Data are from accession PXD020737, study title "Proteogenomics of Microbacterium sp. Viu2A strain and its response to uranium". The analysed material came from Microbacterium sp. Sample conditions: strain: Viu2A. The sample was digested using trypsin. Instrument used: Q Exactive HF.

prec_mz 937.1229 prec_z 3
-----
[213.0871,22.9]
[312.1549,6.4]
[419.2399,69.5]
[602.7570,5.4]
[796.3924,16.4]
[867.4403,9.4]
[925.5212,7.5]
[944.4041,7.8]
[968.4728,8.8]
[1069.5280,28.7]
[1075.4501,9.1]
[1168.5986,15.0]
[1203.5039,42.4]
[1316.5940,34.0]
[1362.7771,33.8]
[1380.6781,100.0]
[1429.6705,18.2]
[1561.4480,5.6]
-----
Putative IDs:
  GFASIHESDMQLIPDVTTAYVDPFR	90%
Chemical formula: C126H189N31O40S; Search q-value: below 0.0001
Peak assignments: {"int. PD": 213.0871, "int. PDV": 312.1549, "y3": 419.2399, "y6": 796.3924, "y7": 867.4403, "b9": 944.4041, "y8": 968.4728, "y9": 1069.5280, "b10": 1075.4501, "y10": 1168.5986, "b11": 1203.5039, "b12": 1316.5940, "y12": 1380.6781, "b13": 1429.6705}